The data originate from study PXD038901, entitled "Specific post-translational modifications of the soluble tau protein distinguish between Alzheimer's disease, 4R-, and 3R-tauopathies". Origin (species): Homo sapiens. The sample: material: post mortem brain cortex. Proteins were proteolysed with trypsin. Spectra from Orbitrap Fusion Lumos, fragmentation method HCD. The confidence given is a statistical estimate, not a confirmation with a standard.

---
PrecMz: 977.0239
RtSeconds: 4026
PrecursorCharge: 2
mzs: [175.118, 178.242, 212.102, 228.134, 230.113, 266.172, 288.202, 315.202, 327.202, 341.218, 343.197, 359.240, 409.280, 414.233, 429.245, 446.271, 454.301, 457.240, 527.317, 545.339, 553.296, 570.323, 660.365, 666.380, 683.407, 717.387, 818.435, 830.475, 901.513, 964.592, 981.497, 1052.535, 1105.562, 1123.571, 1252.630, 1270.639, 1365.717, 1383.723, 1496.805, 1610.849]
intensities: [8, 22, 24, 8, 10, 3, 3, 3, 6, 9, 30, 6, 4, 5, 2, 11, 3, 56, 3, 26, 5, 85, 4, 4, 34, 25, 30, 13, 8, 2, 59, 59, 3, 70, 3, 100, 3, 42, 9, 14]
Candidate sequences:
- [Carbamyl]-SVINLLFAAYTGDVSALR: 90%
Chemical formula: C88H141N23O27 | Matched intensity: 95% | Backbone bonds with an ion: 16 of 17 | Organism: Homo sapiens | Order not fixed by the main ion series: S1-V2
Peak annotations: 175.118 (y1), 212.102 (b2-H2O), 228.134 (IN internal), 230.113 (b2), 288.202 (y2), 315.202 (a3), 327.202 (VIN internal), 341.218 (INL internal), 343.197 (b3), 359.240 (y3), 429.245 (y4-NH3), 446.271 (y4), 454.301 (INLL internal), 457.240 (b4), 545.339 (y5), 553.296 (b5-NH3), 570.323 (b5), 660.365 (y6), 666.380 (b6-NH3), 683.407 (b6), 717.387 (y7), 818.435 (y8), 830.475 (b7), 901.513 (b8), 981.497 (y9), 1052.535 (y10), 1105.562 (y11-H2O), 1123.571 (y11), 1252.630 (y12-H2O), 1270.639 (y12), 1365.717 (y13-H2O), 1383.723 (y13), 1496.805 (y14), 1610.849 (y15)